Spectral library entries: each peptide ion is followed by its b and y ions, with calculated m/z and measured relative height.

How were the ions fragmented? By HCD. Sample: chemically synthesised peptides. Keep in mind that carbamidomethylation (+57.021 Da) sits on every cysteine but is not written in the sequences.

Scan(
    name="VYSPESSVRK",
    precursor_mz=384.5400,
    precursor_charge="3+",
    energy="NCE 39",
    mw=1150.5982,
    peak_list=[(147.113,5.0,"y1"),(245.161,1.0,"y4^2"),(263.139,7.0,"b2"),(288.677,2.0,"y5^2"),(303.214,6.0,"y2"),(350.171,2.0,"b3"),(401.725,27.0,"y7^2"),(402.282,7.0,"y3"),(489.314,19.0,"y4"),(576.346,100.0,"y5"),(705.389,87.0,"y6"),(802.442,30.0,"y7"),(889.474,5.0,"y8")]
)

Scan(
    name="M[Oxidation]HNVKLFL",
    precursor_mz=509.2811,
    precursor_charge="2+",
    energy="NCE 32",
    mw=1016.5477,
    peak_list=[(132.102,33.0,"y1"),(279.170,100.0,"y2"),(285.102,61.0,"b2"),(313.658,9.0,"b5^2"),(370.200,32.0,"b6^2"),(399.145,35.0,"b3"),(435.763,36.0,"y7^2"),(443.734,23.0,"b7^2"),(498.213,74.0,"b4"),(520.349,24.0,"y4"),(619.418,10.0,"y5"),(626.308,32.0,"b5"),(733.461,22.0,"y6"),(739.392,41.0,"b6"),(870.520,7.0,"y7"),(886.460,12.0,"b7")]
)

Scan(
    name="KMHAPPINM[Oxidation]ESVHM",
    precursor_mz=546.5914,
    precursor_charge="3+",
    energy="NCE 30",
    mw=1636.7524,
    peak_list=[(150.058,10.0,"y1"),(199.104,2.0,"b3^2"),(234.623,1.0,"b4^2"),(260.143,1.0,"b2"),(283.149,40.0,"b5^2"),(287.117,35.0,"y2"),(331.676,100.0,"b6^2"),(375.151,4.0,"y6^2"),(386.186,5.0,"y3"),(388.218,29.0,"b7^2"),(397.202,10.0,"b3"),(432.173,12.0,"y7^2"),(445.239,16.0,"b8^2"),(468.239,32.0,"b4"),(473.218,16.0,"y4"),(518.757,8.0,"b9^2"),(565.292,19.0,"b5"),(583.278,5.0,"b10^2"),(585.768,24.0,"y10^2"),(602.260,18.0,"y5"),(626.794,3.0,"b11^2"),(662.344,7.0,"b6"),(676.328,6.0,"b12^2"),(749.296,18.0,"y6"),(775.428,14.0,"b7"),(863.339,35.0,"y7"),(889.471,5.0,"b8"),(976.423,5.0,"y8"),(1073.475,3.0,"y9")]
)

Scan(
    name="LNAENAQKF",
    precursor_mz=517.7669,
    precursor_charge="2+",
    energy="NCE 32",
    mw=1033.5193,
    peak_list=[(166.086,40.0,"y1"),(228.134,100.0,"b2"),(294.181,64.0,"y2"),(299.171,24.0,"b3"),(422.240,22.0,"y3"),(493.277,28.0,"y4"),(607.320,56.0,"y5"),(736.362,39.0,"y6"),(807.400,97.0,"y7"),(921.442,86.0,"y8")]
)

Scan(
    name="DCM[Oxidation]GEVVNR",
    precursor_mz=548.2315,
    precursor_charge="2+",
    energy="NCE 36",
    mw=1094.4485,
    peak_list=[(175.119,13.0,"y1"),(276.065,26.0,"b2"),(289.162,24.0,"y2"),(388.230,33.0,"y3"),(423.100,6.0,"b3"),(480.122,2.0,"b4"),(487.299,48.0,"y4"),(490.718,3.0,"y8^2"),(609.164,3.0,"b5"),(616.341,21.0,"y5"),(673.363,100.0,"y6"),(820.398,25.0,"y7")]
)

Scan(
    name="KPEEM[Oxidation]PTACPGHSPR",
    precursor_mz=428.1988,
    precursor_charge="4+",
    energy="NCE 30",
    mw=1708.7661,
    peak_list=[(175.119,16.0,"y1"),(226.155,18.0,"b2"),(248.635,18.0,"y4^2"),(272.172,13.0,"y2"),(316.141,3.0,"b5^2"),(325.672,50.0,"y6^2"),(355.198,2.0,"b3"),(359.204,40.0,"y3"),(360.507,8.0,"y10^3"),(405.687,15.0,"y7^2"),(415.192,9.0,"b7^2"),(441.206,11.0,"y8^2"),(484.240,50.0,"b4"),(491.730,10.0,"y9^2"),(496.263,22.0,"y4"),(540.256,30.0,"y10^2"),(553.284,22.0,"y5"),(631.276,15.0,"b5"),(650.337,100.0,"y6"),(810.368,11.0,"y7"),(881.405,14.0,"y8"),(982.452,4.0,"y9")]
)

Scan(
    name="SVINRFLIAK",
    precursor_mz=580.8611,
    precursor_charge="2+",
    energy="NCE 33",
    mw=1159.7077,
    peak_list=[(147.113,92.0,"y1"),(187.108,21.0,"b2"),(218.150,86.0,"y2"),(331.234,14.0,"y3"),(359.206,7.0,"b6^2"),(487.811,13.0,"y8^2"),(537.345,13.0,"y9^2"),(570.336,13.0,"b5"),(717.404,24.0,"b6"),(830.488,100.0,"b7"),(861.531,21.0,"y7"),(943.572,80.0,"b8"),(974.615,48.0,"y8"),(1014.609,49.0,"b9")]
)

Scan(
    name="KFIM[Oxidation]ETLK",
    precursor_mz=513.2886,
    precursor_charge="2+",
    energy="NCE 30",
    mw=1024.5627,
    peak_list=[(147.113,42.4,"y1"),(260.197,12.1,"y2"),(276.171,12.1,"b2"),(361.245,15.2,"y3"),(389.255,6.1,"b3"),(449.241,3.0,"y7^2"),(490.287,9.1,"y4"),(637.323,27.3,"y5"),(665.333,6.1,"b5"),(750.407,72.7,"y6"),(766.380,15.2,"b6"),(879.464,21.2,"b7"),(897.475,100.0,"y7")]
)